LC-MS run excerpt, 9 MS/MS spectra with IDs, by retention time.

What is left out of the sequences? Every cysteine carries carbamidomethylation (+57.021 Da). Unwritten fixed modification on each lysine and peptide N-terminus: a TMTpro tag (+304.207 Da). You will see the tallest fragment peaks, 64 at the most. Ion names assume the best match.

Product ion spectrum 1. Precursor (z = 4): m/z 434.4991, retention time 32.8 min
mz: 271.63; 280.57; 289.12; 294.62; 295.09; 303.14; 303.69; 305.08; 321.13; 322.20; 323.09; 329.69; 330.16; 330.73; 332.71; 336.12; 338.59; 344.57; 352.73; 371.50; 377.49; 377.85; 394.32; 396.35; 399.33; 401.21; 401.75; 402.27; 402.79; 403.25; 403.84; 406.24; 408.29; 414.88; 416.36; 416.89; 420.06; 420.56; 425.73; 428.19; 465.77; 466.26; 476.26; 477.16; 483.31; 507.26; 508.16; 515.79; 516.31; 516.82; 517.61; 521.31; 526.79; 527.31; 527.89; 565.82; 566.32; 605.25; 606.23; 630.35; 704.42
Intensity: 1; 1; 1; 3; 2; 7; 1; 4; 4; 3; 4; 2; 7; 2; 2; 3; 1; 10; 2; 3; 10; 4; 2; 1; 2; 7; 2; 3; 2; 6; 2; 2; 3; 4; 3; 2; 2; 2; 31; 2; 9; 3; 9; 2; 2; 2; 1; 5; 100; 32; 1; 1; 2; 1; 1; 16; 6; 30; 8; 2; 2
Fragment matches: 516.31: y6(2+), 605.25: b3, 565.82: y7(2+), 344.57: y6(3+), 476.26: b2, 465.77: y5(2+), 606.23: b3 M+1, 477.16: b2 M+1, 704.42: b4
Peptide call: GNEVTEHGKR
Certainty: confident
Backbone bonds with an ion: 4 of 9 | Taxon: Streptomyces formicae | Measured neutral mass: 1733.967 Da | Residues whose order the peaks leave open: G1-N2, E6-R10

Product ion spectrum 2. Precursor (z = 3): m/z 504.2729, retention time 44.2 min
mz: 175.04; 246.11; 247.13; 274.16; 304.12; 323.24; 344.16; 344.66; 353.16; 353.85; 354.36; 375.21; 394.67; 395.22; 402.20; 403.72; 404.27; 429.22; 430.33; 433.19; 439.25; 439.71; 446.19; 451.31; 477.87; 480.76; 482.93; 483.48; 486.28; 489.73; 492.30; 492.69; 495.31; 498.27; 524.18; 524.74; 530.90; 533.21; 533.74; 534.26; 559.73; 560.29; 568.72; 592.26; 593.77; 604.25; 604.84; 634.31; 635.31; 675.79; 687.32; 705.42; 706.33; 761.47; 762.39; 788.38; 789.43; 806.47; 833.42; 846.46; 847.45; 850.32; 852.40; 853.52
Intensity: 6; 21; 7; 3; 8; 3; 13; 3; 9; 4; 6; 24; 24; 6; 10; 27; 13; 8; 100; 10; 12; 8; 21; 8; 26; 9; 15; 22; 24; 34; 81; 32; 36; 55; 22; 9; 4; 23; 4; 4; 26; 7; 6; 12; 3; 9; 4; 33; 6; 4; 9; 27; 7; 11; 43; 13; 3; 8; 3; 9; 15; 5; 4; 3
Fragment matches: 430.33: b6-H2O(2+), 498.27: precursor-H2O(3+), 489.73: b7(2+), 634.31: y6, 403.72: y8(2+), 705.42: b4 or y7, 375.21: y3, 533.21: y5 or b8(2+), 446.19: y4, 788.38: y8-H2O or b5-H2O, 439.25: b6(2+), 592.26: b3, 604.25: b10(2+), 480.76: b7-H2O(2+), 353.16: y7(2+), 687.32: y7-H2O or b4-H2O, 429.22: y4-NH3, 451.31: y9-H2O(2+), 304.12: y2, 635.31: y6 M+1, 568.72: b9(2+), 175.04: y1
Peptide call: EGTLTATSAAER
Certainty: confident
Backbone bonds with an ion: 9 of 11 | Taxon: Streptomyces formicae | Measured neutral mass: 1509.797 Da | Residues whose order the peaks leave open: E1-T3

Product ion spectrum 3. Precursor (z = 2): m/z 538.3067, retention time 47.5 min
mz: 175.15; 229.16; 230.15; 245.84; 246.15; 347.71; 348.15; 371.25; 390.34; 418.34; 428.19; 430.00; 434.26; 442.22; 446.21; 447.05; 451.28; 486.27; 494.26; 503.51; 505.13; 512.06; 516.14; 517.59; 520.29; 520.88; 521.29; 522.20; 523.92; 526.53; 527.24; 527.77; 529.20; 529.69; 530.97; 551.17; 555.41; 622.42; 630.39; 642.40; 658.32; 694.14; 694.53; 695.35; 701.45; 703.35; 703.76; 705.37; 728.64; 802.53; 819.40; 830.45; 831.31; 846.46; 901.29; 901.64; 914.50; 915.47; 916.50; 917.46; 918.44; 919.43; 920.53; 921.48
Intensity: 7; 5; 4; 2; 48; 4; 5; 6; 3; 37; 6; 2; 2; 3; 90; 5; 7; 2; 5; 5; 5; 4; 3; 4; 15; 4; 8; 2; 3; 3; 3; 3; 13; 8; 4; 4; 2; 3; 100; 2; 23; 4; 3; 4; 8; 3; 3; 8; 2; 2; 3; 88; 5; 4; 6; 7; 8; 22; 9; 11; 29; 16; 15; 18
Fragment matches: 630.39: b3, 446.21: y4, 830.45: b5, 246.15: y2, 418.34: b1, 658.32: y6, 529.20: precursor-H2O(2+), 701.45: b4, 175.15: y1, 901.64: b6, 428.19: y4-H2O, 447.05: y4 M+1, 831.31: b5 M+1, 229.16: y2-NH3, 390.34: a1
Peptide call: LPDAEAR
Certainty: confident
Backbone bonds with an ion: 5 of 6 | Taxon: Streptomyces formicae | Measured neutral mass: 1074.599 Da | Residues whose order the peaks leave open: P2-D3

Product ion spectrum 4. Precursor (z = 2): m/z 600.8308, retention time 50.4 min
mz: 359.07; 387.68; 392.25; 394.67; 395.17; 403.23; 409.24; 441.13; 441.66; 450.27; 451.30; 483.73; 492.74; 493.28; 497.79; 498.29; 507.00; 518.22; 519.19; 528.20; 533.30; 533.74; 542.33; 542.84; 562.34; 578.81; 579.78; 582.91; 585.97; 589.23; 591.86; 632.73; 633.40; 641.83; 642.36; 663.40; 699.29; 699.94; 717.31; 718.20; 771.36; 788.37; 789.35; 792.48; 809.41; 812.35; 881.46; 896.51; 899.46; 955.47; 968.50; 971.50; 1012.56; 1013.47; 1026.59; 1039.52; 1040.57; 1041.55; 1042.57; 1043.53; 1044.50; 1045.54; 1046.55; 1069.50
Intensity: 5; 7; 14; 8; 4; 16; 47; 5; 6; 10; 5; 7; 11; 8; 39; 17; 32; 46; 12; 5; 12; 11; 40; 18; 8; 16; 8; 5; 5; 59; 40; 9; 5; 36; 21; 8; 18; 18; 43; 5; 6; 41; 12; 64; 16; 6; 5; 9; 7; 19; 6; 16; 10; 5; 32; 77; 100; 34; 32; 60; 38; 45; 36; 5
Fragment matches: 792.48: b5, 409.24: y3, 591.86: precursor-H2O(2+), 1026.59: b7, 955.47: b6, 809.41: y7, 392.25: b1, 562.34: b3, 663.40: b4
Peptide call: SGLTEYAR
Certainty: probable
Backbone bonds with an ion: 6 of 7 | Taxon: Streptomyces formicae | Measured neutral mass: 1199.647 Da | Residues whose order the peaks leave open: G2-L3

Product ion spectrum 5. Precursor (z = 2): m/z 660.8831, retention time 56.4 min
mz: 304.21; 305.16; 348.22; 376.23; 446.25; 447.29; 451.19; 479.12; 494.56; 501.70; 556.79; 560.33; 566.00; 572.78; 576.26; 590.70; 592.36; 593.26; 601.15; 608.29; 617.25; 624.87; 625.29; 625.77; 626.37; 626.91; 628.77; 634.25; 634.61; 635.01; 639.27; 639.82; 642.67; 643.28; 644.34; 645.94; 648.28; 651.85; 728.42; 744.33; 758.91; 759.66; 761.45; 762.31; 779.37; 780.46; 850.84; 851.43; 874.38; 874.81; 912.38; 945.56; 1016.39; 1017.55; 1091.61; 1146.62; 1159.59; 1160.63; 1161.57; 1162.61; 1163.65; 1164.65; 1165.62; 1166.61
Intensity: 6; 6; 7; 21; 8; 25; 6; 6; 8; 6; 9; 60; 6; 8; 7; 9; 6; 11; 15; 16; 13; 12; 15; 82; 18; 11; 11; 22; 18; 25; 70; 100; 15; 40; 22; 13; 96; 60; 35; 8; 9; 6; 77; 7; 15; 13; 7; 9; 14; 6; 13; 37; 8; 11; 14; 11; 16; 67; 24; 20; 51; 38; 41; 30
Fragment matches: 761.45: y7, 651.85: precursor-H2O(2+), 560.33: b3, 945.56: y9, 728.42: b5, 447.29: b2, 376.23: b1, 874.38: y8, 593.26: y5, 1146.62: b9, 744.33: y7-NH3, 348.22: a1, 762.31: y7 M+1, 576.26: y5-NH3, 479.12: y4-NH3
Peptide call: AALPAPSYAR
Certainty: confident
Backbone bonds with an ion: 5 of 9 | Taxon: Streptomyces formicae | Measured neutral mass: 1319.752 Da | Residues whose order the peaks leave open: P4-A5, P6-A9

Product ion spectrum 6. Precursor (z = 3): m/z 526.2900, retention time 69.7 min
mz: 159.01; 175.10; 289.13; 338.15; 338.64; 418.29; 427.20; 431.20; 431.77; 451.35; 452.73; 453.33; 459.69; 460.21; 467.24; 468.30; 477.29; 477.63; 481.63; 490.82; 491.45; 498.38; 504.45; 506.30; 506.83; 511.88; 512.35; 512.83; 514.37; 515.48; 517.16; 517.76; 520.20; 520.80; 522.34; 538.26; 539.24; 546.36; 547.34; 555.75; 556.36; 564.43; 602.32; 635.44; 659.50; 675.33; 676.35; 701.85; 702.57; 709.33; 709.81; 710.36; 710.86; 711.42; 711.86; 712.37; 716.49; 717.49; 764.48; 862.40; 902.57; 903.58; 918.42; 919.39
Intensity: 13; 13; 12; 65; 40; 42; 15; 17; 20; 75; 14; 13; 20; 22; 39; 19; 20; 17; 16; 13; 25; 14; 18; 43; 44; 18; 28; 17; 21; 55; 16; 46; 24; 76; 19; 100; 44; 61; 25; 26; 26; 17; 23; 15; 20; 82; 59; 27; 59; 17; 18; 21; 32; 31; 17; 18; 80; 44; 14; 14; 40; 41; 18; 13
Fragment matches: 538.26: y4, 675.33: y5, 716.49: b4, 338.15: y5(2+), 546.36: b2, 539.24: y4 M+1, 717.49: b4 M+1, 418.29: b1, 902.57: b5, 467.24: y3, 701.85: b9(2+), 555.75: b7(2+), 547.34: b2 M+1, 460.21: y7(2+), 659.50: b3, 918.42: y7, 431.20: y6(2+), 159.01: imm W, 919.39: y7 M+1, 175.10: y1
Peptide call: LQLGWHAYER
Certainty: confident
Backbone bonds with an ion: 8 of 9 | Taxon: Streptomyces formicae | Measured neutral mass: 1575.848 Da | Residues whose order the peaks leave open: Y8-E9

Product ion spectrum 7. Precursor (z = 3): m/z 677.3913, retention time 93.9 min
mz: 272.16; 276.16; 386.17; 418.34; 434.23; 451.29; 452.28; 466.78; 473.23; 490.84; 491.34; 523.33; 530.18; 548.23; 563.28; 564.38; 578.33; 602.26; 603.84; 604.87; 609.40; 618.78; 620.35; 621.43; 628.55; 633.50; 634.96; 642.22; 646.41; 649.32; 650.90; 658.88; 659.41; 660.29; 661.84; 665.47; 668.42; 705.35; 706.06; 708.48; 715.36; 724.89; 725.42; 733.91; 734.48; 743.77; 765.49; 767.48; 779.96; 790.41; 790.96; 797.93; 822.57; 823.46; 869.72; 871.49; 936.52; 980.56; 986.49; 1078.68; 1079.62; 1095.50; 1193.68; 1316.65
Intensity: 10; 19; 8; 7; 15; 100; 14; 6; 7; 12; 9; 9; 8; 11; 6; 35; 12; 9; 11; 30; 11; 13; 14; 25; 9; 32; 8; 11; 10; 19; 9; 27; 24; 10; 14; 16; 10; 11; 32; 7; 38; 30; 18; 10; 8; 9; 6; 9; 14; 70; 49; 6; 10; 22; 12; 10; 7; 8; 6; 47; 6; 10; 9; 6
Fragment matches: 451.29: y1, 790.41: b13(2+), 564.38: y2 or b2, 633.50: b9(2+), 724.89: b12-H2O(2+) or y12-H2O(2+), 604.87: b8(2+), 621.43: y3, 659.41: b3-H2O, 649.32: a3, 434.23: y1-NH3, 452.28: y1 M+1, 661.84: b10(2+), 603.84: y10(2+), 705.35: b11(2+), 548.23: b7(2+), 1095.50: b7, 733.91: y12(2+) or b12(2+), 660.29: b3-H2O M+1, 822.57: y6, 980.56: b6, 708.48: y4, 765.49: y5, 797.93: y13(2+)
Peptide call: MQIFGVDIGGSGIK
Certainty: confident
Backbone bonds with an ion: 9 of 13 | Taxon: Streptomyces formicae | Measured neutral mass: 2029.152 Da | Residues whose order the peaks leave open: Q2-F4, G5-V6, G12-I13

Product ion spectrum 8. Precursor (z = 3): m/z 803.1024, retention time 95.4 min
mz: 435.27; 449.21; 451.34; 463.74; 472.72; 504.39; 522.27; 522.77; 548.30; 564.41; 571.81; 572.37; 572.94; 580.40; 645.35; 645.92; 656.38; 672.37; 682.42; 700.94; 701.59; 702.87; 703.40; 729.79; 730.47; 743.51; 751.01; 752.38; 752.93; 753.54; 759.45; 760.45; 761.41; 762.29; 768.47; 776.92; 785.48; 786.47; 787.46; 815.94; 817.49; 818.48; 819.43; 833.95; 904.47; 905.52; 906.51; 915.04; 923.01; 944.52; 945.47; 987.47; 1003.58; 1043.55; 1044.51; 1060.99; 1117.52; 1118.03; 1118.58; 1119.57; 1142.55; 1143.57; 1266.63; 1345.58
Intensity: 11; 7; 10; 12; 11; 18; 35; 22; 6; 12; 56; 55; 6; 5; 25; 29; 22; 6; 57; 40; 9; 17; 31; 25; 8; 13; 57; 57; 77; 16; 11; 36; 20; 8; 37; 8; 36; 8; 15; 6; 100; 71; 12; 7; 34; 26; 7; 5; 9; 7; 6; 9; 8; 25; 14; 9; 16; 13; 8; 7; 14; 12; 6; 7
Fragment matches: 817.49: y7, 752.38: b13(2+), 571.81: b10(2+), 760.45: y6, 522.27: b9(2+), 904.47: y8, 645.35: b11(2+) or y5-H2O, 1043.55: b9, 761.41: y6 M+1, 504.39: b3, 702.87: b12(2+), 1117.52: b20(2+), 1044.51: b9 M+1, 1142.55: b10, 743.51: b13-H2O(2+) or y6-NH3, 1143.57: b10 M+1, 564.41: y4, 472.72: b8(2+), 435.27: y3, 1060.99: b19(2+), 1003.58: y9, 944.52: b8, 672.37: b5
Peptide call: AGAPANSAVVFDVSGPVEFLR
Certainty: confident
Backbone bonds with an ion: 13 of 20 | Taxon: Streptomyces formicae | Measured neutral mass: 2406.285 Da | Residues whose order the peaks leave open: A1-A3, P4-A5, N6-A8, F11-D12, P16-V17

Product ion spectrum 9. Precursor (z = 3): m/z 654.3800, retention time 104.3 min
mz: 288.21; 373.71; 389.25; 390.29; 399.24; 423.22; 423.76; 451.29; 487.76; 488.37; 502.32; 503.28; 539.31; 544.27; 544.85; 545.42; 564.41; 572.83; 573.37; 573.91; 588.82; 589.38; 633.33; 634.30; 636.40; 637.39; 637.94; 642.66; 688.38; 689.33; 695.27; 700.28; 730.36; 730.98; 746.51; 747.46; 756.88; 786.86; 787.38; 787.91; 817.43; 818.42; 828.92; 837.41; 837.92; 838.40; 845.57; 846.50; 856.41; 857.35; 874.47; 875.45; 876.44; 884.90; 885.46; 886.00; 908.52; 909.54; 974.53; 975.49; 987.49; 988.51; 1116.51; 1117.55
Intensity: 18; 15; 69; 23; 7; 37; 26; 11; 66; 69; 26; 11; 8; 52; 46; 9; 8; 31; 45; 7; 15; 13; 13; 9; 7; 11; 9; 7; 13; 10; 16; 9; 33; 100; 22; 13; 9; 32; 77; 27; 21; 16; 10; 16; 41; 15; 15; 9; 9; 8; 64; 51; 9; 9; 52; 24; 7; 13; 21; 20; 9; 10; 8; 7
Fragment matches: 787.38: b12(2+), 389.25: y3, 874.47: y8, 544.27: b7(2+), 573.37: y5, 837.92: b13(2+), 730.36: b11(2+), 572.83: b8(2+), 502.32: y4, 390.29: y3 M+1, 746.51: b4, 817.43: y7, 974.53: b6, 288.21: y2, 845.57: b5, 747.46: b4 M+1, 688.38: y6, 633.33: b3, 637.39: b9(2+), 503.28: y4 M+1, 987.49: y9, 856.41: y8-H2O, 846.50: b5 M+1, 1116.51: y10, 1117.55: y10 M+1
Peptide call: VTQIVELGEDALTLR
Certainty: confident
Backbone bonds with an ion: 11 of 14 | Taxon: Streptomyces formicae | Measured neutral mass: 1960.118 Da | Residues whose order the peaks leave open: V1-Q3, L14-R15

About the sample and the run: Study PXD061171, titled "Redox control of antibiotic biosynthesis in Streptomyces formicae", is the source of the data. Material from Streptomyces formicae was analysed. Sample conditions: material: whole-cell biomass; medium: SFM agar; time: 5 days growth. The digest was prepared with trypsin. The instrument in this experiment was Orbitrap Eclipse; ions were fragmented by CID. Low-resolution MS/MS; allow 0.5 m/z on fragment masses.